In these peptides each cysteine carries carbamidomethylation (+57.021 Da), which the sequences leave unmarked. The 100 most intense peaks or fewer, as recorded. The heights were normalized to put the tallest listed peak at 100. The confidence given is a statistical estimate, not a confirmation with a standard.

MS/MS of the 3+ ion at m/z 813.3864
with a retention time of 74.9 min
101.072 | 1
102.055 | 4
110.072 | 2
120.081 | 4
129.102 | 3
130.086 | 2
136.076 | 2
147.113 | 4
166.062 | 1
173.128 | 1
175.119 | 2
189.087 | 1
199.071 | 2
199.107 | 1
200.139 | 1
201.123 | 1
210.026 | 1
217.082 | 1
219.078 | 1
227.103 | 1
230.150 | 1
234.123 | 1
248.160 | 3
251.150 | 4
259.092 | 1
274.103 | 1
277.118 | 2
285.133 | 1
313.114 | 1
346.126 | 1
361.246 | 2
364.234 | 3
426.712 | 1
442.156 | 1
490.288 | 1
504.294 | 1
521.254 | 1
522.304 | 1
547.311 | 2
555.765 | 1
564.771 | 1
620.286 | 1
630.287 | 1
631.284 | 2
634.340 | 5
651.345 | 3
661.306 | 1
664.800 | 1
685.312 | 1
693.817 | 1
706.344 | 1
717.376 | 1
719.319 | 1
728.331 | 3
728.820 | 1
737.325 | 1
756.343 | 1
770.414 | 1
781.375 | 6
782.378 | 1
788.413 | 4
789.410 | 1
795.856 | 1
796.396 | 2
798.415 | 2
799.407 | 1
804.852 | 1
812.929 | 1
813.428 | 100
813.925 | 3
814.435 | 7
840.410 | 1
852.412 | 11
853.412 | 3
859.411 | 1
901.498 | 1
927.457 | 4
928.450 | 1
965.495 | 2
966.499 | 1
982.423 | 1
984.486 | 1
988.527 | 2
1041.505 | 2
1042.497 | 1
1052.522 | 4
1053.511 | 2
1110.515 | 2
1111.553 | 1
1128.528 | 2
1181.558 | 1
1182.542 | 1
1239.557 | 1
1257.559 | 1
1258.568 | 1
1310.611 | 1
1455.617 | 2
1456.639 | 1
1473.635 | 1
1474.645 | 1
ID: LHISAEFEGGSEESIAM(ox)SGEITK
Assignment confidence: 99%
PTMs: oxidation on M17; Calculated mass: 2437.1319 Da; Intensity explained: 46%; Bonds covered: 20 of 22; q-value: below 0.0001; Precursor neutral mass: 2437.137 Da; Order taken from the database: L1-H2, S4-A5
Fragment matches:
m/z 852.412: y8
m/z 781.375: y7
m/z 634.340: y6
m/z 102.055: immonium E
m/z 788.413: y8-CH4SO
m/z 147.113: y1
m/z 251.150: b2
m/z 120.081: immonium F
m/z 1052.522: y10
m/z 927.457: b8
m/z 129.102: y1-H2O
m/z 728.331: b14-H2O++
m/z 853.412: y8 iso1
m/z 651.345: b6
m/z 248.160: y2
m/z 364.234: b3
m/z 965.495: y9
m/z 798.415: b7
m/z 1041.505: b10
m/z 547.311: y5
m/z 130.086: y1-NH3
m/z 1110.515: b11-H2O
m/z 277.118: int(EF)
m/z 1128.528: b11
m/z 199.071: int(SE-H2O)
m/z 361.246: y3
m/z 110.072: immonium H
m/z 988.527: y10-CH4SO
m/z 173.128: int(IS-CO)
m/z 984.486: b9
m/z 217.082: int(SE)
m/z 782.378: y7 iso1
m/z 555.765: b11-H2O++
m/z 1257.559: b12
m/z 201.123: int(IS)
m/z 717.376: y7-CH4SO
m/z 1181.558: y11
m/z 504.294: b5-H2O
m/z 522.304: b5
m/z 1473.635: b14
m/z 789.410: y8-CH4SO iso1
m/z 1474.645: b14 iso1
m/z 693.817: b13++
m/z 490.288: y4
m/z 274.103: int(GSE)
m/z 426.712: y8++
m/z 620.286: b12-H2O++
m/z 966.499: y9 iso1
m/z 259.092: int(EE)
m/z 770.414: a7
m/z 737.325: b14++
m/z 901.498: y9-CH4SO
m/z 521.254: b10++
m/z 1239.557: b12-H2O
m/z 564.771: b11++
m/z 219.078: int(AM(ox))
m/z 756.343: y15++
m/z 1258.568: b12 iso1
m/z 719.319: y14-NH3++
m/z 1310.611: y12
m/z 230.150: y2-H2O
m/z 346.126: int(SEE)
m/z 189.087: int(SE-CO)

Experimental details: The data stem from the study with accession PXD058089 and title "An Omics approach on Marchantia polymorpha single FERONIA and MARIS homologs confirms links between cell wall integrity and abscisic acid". Sample source (organism): Marchantia polymorpha. Recorded for this sample: run type: fraction series; material: thallus with rhizoids; pooled conditions: Tak-1, Tak-2, Mpfer-1, Mpmri-1; extract: strong cation exchange fractionation; fraction: SCX fraction 8. The proteins had been digested by trypsin. Note that the data were acquired on Q Exactive Plus with HCD fragmentation.